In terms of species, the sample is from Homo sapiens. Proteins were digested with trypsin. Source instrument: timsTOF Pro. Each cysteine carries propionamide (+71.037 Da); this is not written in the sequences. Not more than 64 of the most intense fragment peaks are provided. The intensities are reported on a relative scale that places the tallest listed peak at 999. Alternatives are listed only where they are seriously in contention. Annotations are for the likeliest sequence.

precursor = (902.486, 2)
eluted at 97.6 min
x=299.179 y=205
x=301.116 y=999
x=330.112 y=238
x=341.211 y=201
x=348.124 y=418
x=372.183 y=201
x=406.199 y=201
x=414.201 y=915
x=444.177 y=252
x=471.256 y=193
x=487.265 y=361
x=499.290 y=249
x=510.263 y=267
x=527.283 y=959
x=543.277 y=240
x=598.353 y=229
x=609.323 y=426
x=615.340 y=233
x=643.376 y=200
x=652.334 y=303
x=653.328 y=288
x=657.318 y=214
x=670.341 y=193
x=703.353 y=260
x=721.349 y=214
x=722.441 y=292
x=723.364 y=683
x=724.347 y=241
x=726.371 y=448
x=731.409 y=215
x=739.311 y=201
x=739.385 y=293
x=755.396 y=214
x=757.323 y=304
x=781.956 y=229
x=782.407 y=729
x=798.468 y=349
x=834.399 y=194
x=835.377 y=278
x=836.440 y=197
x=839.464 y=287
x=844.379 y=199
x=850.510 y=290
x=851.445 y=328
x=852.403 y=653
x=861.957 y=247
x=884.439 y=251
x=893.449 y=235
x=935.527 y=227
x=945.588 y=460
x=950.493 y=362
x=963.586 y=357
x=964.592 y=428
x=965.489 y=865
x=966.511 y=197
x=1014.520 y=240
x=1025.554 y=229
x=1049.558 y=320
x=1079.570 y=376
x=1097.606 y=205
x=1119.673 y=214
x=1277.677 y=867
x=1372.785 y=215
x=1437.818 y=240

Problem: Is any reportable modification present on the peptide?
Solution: No, nothing to report.

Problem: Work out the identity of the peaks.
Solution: 609.323 = y5, 724.347 = y6, 852.403 = y7, 965.489 = y8, 1277.677 = y11, 301.116 = b3, 414.201 = b4, 527.283 = b5, 726.371 = b7, 839.464 = b8, 834.399 = y7-H2O, 835.377 = y7-NH3, 836.440 = y15-NH3++, 510.263 = b5-NH3, 935.527 = b9-NH3, 499.290 = a5

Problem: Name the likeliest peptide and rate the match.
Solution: DNALLAQLIQDKLDAY
Estimated confidence: 0.99

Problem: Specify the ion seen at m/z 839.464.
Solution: The peak at m/z 839.464 is the ion b8, which here means the first 8 residues (DNALLAQL), charge 1+.

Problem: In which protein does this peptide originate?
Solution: Syntaxin-binding protein 1 (STXBP1, P61764), residues 197 to 212.

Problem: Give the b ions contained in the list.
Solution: b3, b4, b5, b7 and b8.

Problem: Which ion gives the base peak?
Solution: Identity of m/z 301.116: b3 - the first 3 residues (DNA), charge 1+.